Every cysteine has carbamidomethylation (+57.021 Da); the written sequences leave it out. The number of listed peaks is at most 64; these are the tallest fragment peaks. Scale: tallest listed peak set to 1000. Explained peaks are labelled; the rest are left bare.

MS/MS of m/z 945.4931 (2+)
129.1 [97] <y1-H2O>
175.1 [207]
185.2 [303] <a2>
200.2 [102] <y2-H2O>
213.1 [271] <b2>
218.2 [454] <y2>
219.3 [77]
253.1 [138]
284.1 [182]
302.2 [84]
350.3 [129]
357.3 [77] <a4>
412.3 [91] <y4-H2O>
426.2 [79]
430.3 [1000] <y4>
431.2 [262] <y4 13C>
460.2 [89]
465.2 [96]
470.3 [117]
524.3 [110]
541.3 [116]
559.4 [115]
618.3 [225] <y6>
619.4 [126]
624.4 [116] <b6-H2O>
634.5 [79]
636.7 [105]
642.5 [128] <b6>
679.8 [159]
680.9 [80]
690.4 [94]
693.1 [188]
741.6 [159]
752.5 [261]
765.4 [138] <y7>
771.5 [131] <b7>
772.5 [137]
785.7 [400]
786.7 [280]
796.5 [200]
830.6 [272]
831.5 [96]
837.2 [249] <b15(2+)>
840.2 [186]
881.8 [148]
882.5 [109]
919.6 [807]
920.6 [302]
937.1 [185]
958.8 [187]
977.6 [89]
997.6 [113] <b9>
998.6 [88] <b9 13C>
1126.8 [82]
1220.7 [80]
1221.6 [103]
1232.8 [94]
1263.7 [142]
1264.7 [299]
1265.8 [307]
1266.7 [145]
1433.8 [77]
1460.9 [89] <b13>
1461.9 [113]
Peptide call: IVTATREPEKFGMPDAK (high, 98%)
Formula: C83H136N22O26S
Precursor mass error: -0.0 ppm
Measured neutral mass: 1888.972 Da

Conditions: The analysed material came from Mycolicibacterium smegmatis. Conditions of this sample: material: whole cells; medium: Middlebrook 7H9; time: mid-exponential phase (OD600 0.8); genotype: wild type. Digested with trypsin. Instrument of acquisition: Orbitrap Fusion. Fragment m/z values are accurate only to about 0.5.